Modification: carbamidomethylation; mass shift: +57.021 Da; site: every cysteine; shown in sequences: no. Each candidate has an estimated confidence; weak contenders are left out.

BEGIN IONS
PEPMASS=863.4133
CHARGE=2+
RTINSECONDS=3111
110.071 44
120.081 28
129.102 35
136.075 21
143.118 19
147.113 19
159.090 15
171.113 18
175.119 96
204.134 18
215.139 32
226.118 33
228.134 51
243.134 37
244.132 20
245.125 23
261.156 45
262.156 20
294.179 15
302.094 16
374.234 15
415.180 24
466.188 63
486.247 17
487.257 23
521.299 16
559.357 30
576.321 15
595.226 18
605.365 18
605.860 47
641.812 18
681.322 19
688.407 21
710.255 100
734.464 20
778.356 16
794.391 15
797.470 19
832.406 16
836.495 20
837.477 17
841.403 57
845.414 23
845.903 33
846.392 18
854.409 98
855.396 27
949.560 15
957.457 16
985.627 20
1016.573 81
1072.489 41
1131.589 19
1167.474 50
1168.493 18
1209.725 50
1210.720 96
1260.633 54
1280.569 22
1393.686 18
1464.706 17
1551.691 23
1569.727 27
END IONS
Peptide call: GLGTDEDTLNEILASR + a sodium ion in place of a proton (+21.982 Da) (site open)
Match probability: 90%
Annotation: [(143.12, "a(2)"), (171.11, "b(2)"), (175.12, "y(1)"), (215.14, "internal TL"), (228.13, "b(3)"), (243.13, "internal EI"), (245.13, "y(2)-17"), (262.16, "y(2)"), (466.19, "b(5)"), (559.36, "y(5)"), (595.23, "b(6)"), (688.41, "y(6)"), (710.26, "b(7)"), (778.36, "y(14)^2"), (854.41, "p-18^2"), (1016.57, "y(9)"), (1131.59, "y(10)"), (1167.47, "b(11)"), (1260.63, "y(11)"), (1280.57, "b(12)"), (1464.71, "b(14)"), (1551.69, "b(15)")]

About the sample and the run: Species of origin: Bos taurus. The sample: strain: Holstein; material: rumen epithelium. The proteins had been digested by trypsin. Spectra were acquired by HCD fragmentation; the instrument was Q Exactive HF.